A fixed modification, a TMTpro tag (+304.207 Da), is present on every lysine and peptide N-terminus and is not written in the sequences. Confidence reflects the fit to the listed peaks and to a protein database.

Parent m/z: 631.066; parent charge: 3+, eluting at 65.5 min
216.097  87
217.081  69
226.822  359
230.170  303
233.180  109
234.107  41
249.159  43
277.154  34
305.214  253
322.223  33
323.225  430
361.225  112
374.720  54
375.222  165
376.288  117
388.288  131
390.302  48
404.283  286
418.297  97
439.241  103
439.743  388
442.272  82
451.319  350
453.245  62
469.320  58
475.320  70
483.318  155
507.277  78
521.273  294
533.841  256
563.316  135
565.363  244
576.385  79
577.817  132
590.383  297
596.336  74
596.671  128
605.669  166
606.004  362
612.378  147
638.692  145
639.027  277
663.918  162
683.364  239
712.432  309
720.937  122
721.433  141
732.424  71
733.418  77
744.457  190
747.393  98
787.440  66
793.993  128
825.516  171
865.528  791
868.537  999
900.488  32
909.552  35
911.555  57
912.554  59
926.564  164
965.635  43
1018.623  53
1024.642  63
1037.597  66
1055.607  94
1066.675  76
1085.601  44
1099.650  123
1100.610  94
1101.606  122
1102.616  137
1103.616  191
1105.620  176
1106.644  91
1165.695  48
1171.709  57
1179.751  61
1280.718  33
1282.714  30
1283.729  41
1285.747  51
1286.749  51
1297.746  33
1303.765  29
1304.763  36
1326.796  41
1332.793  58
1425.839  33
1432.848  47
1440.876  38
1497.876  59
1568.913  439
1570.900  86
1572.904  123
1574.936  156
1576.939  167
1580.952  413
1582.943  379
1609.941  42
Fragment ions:
305.214,whole tag
376.288,a1
404.283,b1
451.319,y1
483.318,b3^2
533.841,b4^2
565.363,y2
590.383,b5^2
663.918,b6^2
712.432,y3
720.937,b7^2
721.433,b7^2 M+1
744.457,y7^2
825.516,y4
926.564,y5
965.635,b3
1037.597,y6-H2O
1055.607,y6
1066.675,b4
1179.751,b5
1440.876,b7
Possible identities:
- VKETLFNK 99%
Formula: C69[13C]21H150N14[15N]6O22 | Calculated mass: 1890.1760 Da | Intensity explained: 24% | Bond coverage: 7 of 7 | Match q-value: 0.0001 | Species: Bdellovibrio bacteriovorus | Observed mass: 1890.176 Da | Order taken from the database: none

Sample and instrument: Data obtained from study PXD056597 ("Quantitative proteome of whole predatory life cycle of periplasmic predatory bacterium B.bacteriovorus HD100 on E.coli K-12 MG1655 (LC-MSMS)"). Source organism: Bdellovibrio bacteriovorus HD100. Recorded for this sample: strain: HD100 and K-12 MG1655; material: cell pellet; genotype: wild type; medium: Ca/HEPES buffer. Proteolysis: trypsin. Data were collected on Orbitrap Fusion Lumos.